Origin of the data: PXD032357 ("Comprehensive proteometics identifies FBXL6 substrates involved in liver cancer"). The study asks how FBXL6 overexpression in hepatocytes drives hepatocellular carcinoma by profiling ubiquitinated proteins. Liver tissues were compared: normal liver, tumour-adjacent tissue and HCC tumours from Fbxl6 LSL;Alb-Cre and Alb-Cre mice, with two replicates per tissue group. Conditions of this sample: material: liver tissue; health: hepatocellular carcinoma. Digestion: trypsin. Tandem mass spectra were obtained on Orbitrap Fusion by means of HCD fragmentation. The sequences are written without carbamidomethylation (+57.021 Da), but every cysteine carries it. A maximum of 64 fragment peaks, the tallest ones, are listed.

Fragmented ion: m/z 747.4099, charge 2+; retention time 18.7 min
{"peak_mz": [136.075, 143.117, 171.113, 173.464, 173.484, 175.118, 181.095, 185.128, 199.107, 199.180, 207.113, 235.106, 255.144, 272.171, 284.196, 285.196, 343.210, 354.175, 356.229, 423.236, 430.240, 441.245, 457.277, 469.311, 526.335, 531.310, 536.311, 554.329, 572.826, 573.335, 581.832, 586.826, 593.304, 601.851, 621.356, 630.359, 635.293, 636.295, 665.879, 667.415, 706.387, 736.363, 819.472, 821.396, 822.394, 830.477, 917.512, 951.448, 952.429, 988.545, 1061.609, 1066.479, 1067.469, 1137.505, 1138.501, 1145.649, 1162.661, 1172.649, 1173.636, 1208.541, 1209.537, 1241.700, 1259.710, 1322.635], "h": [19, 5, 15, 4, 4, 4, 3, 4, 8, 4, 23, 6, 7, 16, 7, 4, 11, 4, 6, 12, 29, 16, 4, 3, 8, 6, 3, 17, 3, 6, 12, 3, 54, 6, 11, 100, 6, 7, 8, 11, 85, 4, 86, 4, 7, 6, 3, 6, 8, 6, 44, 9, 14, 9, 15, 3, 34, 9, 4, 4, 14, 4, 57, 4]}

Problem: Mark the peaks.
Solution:
630.359	y10++
819.472	y7
706.387	y6
1259.710	y10
593.304	y5
1061.609	y8
1162.661	y9
430.240	y4
207.113	a2
136.075	Y immonium
554.329	internal PTK(+114.04)I
272.171	y2
441.245	internal PTK(+114.04)
171.113	internal PT-CO
581.832	y9++
423.236	internal PTK(+114.04)-H2O
667.415	internal PTK(+114.04)IL
343.210	y3
621.356	y10-H2O++
665.879	y11++
199.107	internal PT
255.144	y2-NH3
531.310	y8++
235.106	b2
356.229	internal K(+114.04)I
830.477	internal PTK(+114.04)ILY
175.118	y1
1241.700	y10-H2O
457.277	internal TK(+114.04)I
181.095	internal PT-H2O
469.311	internal K(+114.04)IL
572.826	y9-H2O++

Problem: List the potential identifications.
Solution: YAPTK(+114.04)ILYSAPR, probability 99%

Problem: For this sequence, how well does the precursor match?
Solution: Taking 747.4092 as the calculated m/z, the error equals +1.0 ppm.

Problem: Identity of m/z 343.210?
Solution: The ion y3 accounts for m/z 343.210: the last 3 residues (APR), charge 1+.

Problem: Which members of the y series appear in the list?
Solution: y1, y2, y3, y4, y5, y6, y7, y8, y9, y10 and y11.

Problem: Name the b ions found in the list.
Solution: b2.